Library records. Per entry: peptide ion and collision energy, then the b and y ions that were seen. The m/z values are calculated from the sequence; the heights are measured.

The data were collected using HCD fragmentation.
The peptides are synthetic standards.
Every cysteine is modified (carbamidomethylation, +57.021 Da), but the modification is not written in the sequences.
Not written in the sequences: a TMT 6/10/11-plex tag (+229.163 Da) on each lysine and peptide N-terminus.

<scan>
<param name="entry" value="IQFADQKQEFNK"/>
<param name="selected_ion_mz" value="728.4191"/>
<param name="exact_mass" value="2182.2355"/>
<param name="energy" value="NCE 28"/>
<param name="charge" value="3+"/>
<moz>343.25 376.28 471.31 490.32 618.38 626.38 637.39 645.38 690.41 709.41 747.92 766.43 773.94 783.44 804.45 847.47 856.97 894.49 921.00</moz>
<rel_int>22.2 7.4 11.1 7.4 3.7 7.4 11.1 11.1 100.0 14.8 7.4 7.4 14.8 7.4 37.0 3.7 11.1 3.7 14.8</rel_int>
<ion>"b1" "y1" "b2" "y2" "b3" "y6^2+" "y3" "b7^2+" "y7^2+" "b8^2+" "y8^2+" "y4" "b9^2+" "y9^2+" "b5" "b10^2+" "y10^2+" "y5" "y11^2+"</ion>
</scan>

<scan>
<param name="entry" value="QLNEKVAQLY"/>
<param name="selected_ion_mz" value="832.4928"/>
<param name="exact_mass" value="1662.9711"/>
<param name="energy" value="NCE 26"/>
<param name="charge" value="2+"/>
<moz>295.17 358.23 471.31 536.33 585.36 585.87 621.38 685.41 714.40 741.96 950.59 1071.66 1079.63 1170.72 1193.67 1241.76 1306.76 1369.82</moz>
<rel_int>1.0 11.0 5.0 7.0 4.0 22.0 26.0 80.0 6.0 100.0 6.0 2.0 3.0 4.0 6.0 4.0 9.0 1.0</rel_int>
<ion>"y2" "b1" "b2" "b5^2+" "b3" "b6^2+" "b7^2+" "b8^2+" "b4" "b9^2+" "y6" "b5" "y7" "b6" "y8" "b7" "y9" "b8"</ion>
</scan>

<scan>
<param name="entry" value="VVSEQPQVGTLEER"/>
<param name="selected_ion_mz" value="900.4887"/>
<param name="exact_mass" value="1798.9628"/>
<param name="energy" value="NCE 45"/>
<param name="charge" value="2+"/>
<moz>175.12 304.16 329.24 428.31 433.20 466.25 515.34 546.29 644.38 647.34 704.36 772.44 803.43 869.49 931.48 997.55 1028.54 1156.60 1285.64 1372.67 1471.74</moz>
<rel_int>62.0 44.0 100.0 45.0 5.0 2.0 31.0 6.0 37.0 3.0 8.0 34.0 4.0 1.0 1.0 3.0 11.0 2.0 1.0 2.0 2.0</rel_int>
<ion>"y1" "y2" "b1" "b2" "y3" "y8^2+" "b3" "y4" "b4" "y5" "y6" "b5" "y7" "b6" "y8" "b7" "y9" "y10" "y11" "y12" "y13"</ion>
</scan>

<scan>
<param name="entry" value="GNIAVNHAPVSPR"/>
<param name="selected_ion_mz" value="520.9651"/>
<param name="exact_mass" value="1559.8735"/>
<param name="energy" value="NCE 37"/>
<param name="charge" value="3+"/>
<moz>175.12 272.17 278.17 359.20 382.21 401.23 439.24 458.27 468.27 488.77 503.79 514.32 555.32 585.36 626.36 684.42 763.42 798.47 877.46</moz>
<rel_int>20.0 5.0 3.8 5.0 3.8 6.2 2.5 5.0 26.2 1.2 10.0 18.8 100.0 32.5 31.2 25.0 7.5 46.2 6.2</rel_int>
<ion>"y1" "y2" "y5^2+" "y3" "y7^2+" "b2" "y8^2+" "y4" "b7^2+" "y9^2+" "b8^2+" "b3" "y5" "b4" "y6" "b5" "y7" "b6" "y8"</ion>
</scan>